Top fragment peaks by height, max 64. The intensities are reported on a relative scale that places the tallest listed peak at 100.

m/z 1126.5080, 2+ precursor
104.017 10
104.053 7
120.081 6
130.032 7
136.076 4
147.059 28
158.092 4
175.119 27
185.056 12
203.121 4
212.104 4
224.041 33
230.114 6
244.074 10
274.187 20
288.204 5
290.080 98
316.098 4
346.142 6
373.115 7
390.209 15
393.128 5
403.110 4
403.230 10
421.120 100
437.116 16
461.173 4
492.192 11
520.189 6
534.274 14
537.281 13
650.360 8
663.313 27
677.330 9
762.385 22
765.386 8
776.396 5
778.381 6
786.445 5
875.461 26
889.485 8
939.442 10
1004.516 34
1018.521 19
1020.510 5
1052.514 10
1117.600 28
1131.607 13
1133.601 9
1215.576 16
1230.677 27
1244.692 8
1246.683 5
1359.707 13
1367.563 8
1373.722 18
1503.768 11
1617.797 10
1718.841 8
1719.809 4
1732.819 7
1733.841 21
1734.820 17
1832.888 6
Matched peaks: 175.119: y(1), 274.187: y(2), 403.230: y(3), 534.274: y(4), 663.313: y(5), 762.385: y(6), 875.461: y(7), 1018.521: y(8), 1131.607: y(9), 1244.692: y(10), 1373.722: y(11), 1617.797: y(13), 1732.819: y(14), 290.080: b(2), 421.120: b(3), 520.189: b(4), 158.092: y(1)-NH3, 403.110: b(3)-H2O, 147.059: a(1), 393.128: a(3), 492.192: a(4), 346.142: internal-DMV, 461.173: internal-DMVD, 104.053: imm(M)
Best candidate: C[+71.0371]DMVDDEELLE[+14.0157]LVEMEVR
Match probability: 0.20
Could also be: C[+71.0371]DMVDDE[+14.0157]ELLELVEMEVR 0.05; C[+71.0371]DMVDDEE[+14.0157]LLELVEMEVR 0.05
Precursor neutral mass: 2251.001 Da

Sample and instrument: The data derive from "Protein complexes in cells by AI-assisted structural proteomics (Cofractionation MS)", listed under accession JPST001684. Taxon: Bacillus subtilis subsp. subtilis str. 168. Conditions of this sample: strain: 168. Proteins were cut into peptides with trypsin. Which instrument? Q Exactive.